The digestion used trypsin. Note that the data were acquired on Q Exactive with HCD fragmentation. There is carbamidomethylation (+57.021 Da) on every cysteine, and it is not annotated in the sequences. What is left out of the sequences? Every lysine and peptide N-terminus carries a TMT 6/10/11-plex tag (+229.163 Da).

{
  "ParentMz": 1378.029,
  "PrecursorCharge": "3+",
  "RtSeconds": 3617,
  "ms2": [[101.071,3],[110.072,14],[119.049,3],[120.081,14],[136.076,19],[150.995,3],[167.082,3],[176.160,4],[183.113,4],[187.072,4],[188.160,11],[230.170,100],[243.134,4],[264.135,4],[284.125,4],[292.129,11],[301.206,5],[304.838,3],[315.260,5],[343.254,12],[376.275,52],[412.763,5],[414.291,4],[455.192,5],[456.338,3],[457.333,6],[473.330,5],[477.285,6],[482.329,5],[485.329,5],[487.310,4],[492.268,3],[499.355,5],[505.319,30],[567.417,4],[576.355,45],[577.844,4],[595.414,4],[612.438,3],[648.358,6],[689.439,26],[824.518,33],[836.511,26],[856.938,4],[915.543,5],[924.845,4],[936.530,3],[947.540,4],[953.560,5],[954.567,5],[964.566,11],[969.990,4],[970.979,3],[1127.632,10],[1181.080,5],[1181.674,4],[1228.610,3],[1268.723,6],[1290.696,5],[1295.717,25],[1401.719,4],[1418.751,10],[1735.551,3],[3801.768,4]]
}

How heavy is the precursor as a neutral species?
Applying (m/z − 1.00728) × 3 yields 4131.065 Da.

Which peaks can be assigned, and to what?
376.275: y1
505.319: y2
576.355: y3
689.439: y4
836.511: y5
964.566: y6
1127.632: y7
1290.696: y8
1418.751: y9
343.254: b1
499.355: b2
612.438: b3
824.518: b5
412.763: b5²⁺
953.560: b6
477.285: b6²⁺
1181.674: b8
1295.717: b9
648.358: b9²⁺
487.310: y2-H2O
947.540: y6-NH3
1401.719: y9-NH3
482.329: b2-NH3
595.414: b3-NH3
936.530: b6-NH3
315.260: a1
243.134: int. LE
264.135: int. QY-CO
292.129: int. QY
455.192: int. QYY
101.071: imm. Q
120.081: imm. F
136.076: imm. Y
230.170: tag ion
954.567: b6 iso1

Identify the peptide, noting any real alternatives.
IRLPDEVENPGM[Oxidation]NSGM[Oxidation]LEEDLIQYYQFLAEK
Confidence in the match: very strong, 98%
Other possibilities: none found

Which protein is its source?
Protein sel-1 homolog 1 (Sel1l, Q9Z2G6), residues 336 to 366.